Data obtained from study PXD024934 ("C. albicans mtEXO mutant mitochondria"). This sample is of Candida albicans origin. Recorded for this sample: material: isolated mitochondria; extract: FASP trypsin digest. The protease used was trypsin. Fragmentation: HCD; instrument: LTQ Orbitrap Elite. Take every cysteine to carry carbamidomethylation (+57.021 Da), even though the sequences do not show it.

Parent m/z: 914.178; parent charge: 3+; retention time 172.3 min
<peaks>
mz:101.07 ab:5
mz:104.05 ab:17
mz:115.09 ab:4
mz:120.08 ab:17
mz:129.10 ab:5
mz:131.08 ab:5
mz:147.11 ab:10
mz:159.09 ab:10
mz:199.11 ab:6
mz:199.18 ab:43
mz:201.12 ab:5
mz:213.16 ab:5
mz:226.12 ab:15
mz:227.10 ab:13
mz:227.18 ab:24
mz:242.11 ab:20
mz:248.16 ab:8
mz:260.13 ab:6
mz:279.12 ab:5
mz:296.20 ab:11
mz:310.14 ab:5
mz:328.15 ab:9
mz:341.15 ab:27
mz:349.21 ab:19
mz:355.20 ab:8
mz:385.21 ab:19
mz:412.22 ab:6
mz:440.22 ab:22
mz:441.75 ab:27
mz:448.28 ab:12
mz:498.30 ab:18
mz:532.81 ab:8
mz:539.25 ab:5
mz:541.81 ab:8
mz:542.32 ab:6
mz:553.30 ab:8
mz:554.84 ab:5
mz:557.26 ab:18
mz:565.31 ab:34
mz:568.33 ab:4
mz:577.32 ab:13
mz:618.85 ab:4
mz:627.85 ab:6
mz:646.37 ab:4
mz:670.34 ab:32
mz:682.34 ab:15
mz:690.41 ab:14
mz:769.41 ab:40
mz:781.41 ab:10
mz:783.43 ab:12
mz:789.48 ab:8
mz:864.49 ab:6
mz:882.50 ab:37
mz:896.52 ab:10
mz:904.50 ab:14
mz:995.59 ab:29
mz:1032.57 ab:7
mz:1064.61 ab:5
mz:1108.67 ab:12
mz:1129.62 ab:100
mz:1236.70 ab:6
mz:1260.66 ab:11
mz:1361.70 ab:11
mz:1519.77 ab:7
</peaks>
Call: LLPETTQIVLLSATMPQDVLEVTTK, secure
Chemical formula: C122H210N28O40S; Explained intensity: 69%; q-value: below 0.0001; Species: Candida albicans; Measured neutral mass: 2739.512 Da; Stretches of unproven order: P3-Q7, S12-A13
Annotated peaks:
<peaks>
mz:101.07 ab:5 [imm Q]
mz:104.05 ab:17 [imm M]
mz:115.09 ab:4 [unassigned]
mz:120.08 ab:17 [unassigned]
mz:129.10 ab:5 [y1-H2O]
mz:131.08 ab:5 [unassigned]
mz:147.11 ab:10 [y1]
mz:159.09 ab:10 [unassigned]
mz:199.11 ab:6 [int(PE-CO)]
mz:199.18 ab:43 [a2]
mz:201.12 ab:5 [int(LS)]
mz:213.16 ab:5 [int(IV)]
mz:226.12 ab:15 [int(PQ)]
mz:227.10 ab:13 [int(PE)]
mz:227.18 ab:24 [b2]
mz:242.11 ab:20 [int(SAT-H2O)]
mz:248.16 ab:8 [y2]
mz:260.13 ab:6 [int(SAT)]
mz:279.12 ab:5 [unassigned]
mz:296.20 ab:11 [unassigned]
mz:310.14 ab:5 [int(PET-H2O)]
mz:328.15 ab:9 [int(PET)]
mz:341.15 ab:27 [int(PQD)]
mz:349.21 ab:19 [y3]
mz:355.20 ab:8 [unassigned]
mz:385.21 ab:19 [unassigned]
mz:412.22 ab:6 [unassigned]
mz:440.22 ab:22 [int(PQDV)]
mz:441.75 ab:27 [unassigned]
mz:448.28 ab:12 [y4]
mz:498.30 ab:18 [unassigned]
mz:532.81 ab:8 [unassigned]
mz:539.25 ab:5 [unassigned]
mz:541.81 ab:8 [unassigned]
mz:542.32 ab:6 [unassigned]
mz:553.30 ab:8 [int(PQDVL)]
mz:554.84 ab:5 [unassigned]
mz:557.26 ab:18 [int(PETTQ)]
mz:565.31 ab:34 [y10 2+]
mz:568.33 ab:4 [unassigned]
mz:577.32 ab:13 [y5]
mz:618.85 ab:4 [unassigned]
mz:627.85 ab:6 [unassigned]
mz:646.37 ab:4 [unassigned]
mz:670.34 ab:32 [int(PETTQI)]
mz:682.34 ab:15 [int(PQDVLE)]
mz:690.41 ab:14 [y6]
mz:769.41 ab:40 [unassigned]
mz:781.41 ab:10 [unassigned]
mz:783.43 ab:12 [b7]
mz:789.48 ab:8 [y7]
mz:864.49 ab:6 [unassigned]
mz:882.50 ab:37 [unassigned]
mz:896.52 ab:10 [b8]
mz:904.50 ab:14 [y8]
mz:995.59 ab:29 [b9]
mz:1032.57 ab:7 [y9]
mz:1064.61 ab:5 [unassigned]
mz:1108.67 ab:12 [b10]
mz:1129.62 ab:100 [y10]
mz:1236.70 ab:6 [unassigned]
mz:1260.66 ab:11 [y11]
mz:1361.70 ab:11 [y12]
mz:1519.77 ab:7 [y14]
</peaks>